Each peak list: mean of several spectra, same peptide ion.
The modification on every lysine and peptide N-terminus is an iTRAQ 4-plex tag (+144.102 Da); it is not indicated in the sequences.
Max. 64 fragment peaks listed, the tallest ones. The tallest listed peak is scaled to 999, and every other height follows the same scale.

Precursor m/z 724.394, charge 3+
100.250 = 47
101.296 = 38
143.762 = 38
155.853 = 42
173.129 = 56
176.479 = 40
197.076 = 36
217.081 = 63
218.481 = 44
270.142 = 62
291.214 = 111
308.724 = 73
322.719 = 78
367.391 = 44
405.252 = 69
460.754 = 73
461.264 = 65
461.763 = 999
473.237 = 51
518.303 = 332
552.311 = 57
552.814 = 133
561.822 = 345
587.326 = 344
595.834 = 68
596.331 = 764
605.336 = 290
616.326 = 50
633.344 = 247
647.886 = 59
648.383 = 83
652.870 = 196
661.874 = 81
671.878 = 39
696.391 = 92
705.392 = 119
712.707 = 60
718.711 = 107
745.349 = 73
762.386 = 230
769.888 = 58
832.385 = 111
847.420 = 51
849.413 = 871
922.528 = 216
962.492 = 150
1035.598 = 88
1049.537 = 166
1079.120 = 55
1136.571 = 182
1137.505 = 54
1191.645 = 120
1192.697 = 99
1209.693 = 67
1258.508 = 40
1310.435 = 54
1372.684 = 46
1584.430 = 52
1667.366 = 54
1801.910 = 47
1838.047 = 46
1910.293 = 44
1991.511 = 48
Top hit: KNIYDLSSISENNNK
ID confidence: 99%
Modifications: only the fixed ones; Chemical formula: C85[13C]9H155N24[15N]3O31; Theoretical neutral mass: 2170.1595 Da; Bonds covered: 10 of 14; Stretches of unproven order: K1-I3, Y4-D5
What each peak is:
100.250 = 47 none
101.296 = 38 none
143.762 = 38 none
155.853 = 42 none
173.129 = 56 none
176.479 = 40 none
197.076 = 36 none
217.081 = 63 int. SE
218.481 = 44 none
270.142 = 62 none
291.214 = 111 y1
308.724 = 73 none
322.719 = 78 b3²⁺
367.391 = 44 none
405.252 = 69 y2
460.754 = 73 none
461.264 = 65 none
461.763 = 999 b5²⁺
473.237 = 51 y7-NH3²⁺
518.303 = 332 b6²⁺
552.311 = 57 none
552.814 = 133 b7-H2O²⁺
561.822 = 345 b7²⁺
587.326 = 344 none
595.834 = 68 none
596.331 = 764 b8-H2O²⁺
605.336 = 290 b8²⁺
616.326 = 50 y4-NH3
633.344 = 247 y4
647.886 = 59 none
648.383 = 83 none
652.870 = 196 b9-H2O²⁺
661.874 = 81 b9²⁺
671.878 = 39 none
696.391 = 92 b10-H2O²⁺
705.392 = 119 b10²⁺
712.707 = 60 none
718.711 = 107 prec-NH3³⁺
745.349 = 73 y5-NH3
762.386 = 230 y5
769.888 = 58 none
832.385 = 111 y6-NH3
847.420 = 51 none
849.413 = 871 y6
922.528 = 216 b5
962.492 = 150 y7
1035.598 = 88 b6
1049.537 = 166 y8
1079.120 = 55 none
1136.571 = 182 y9
1137.505 = 54 none
1191.645 = 120 b8-H2O
1192.697 = 99 none
1209.693 = 67 b8
1258.508 = 40 none
1310.435 = 54 none
1372.684 = 46 none
1584.430 = 52 none
1667.366 = 54 none
1801.910 = 47 none
1838.047 = 46 none
1910.293 = 44 none
1991.511 = 48 none

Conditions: Organism of origin: Plasmodium falciparum. Precursors were fragmented using HCD.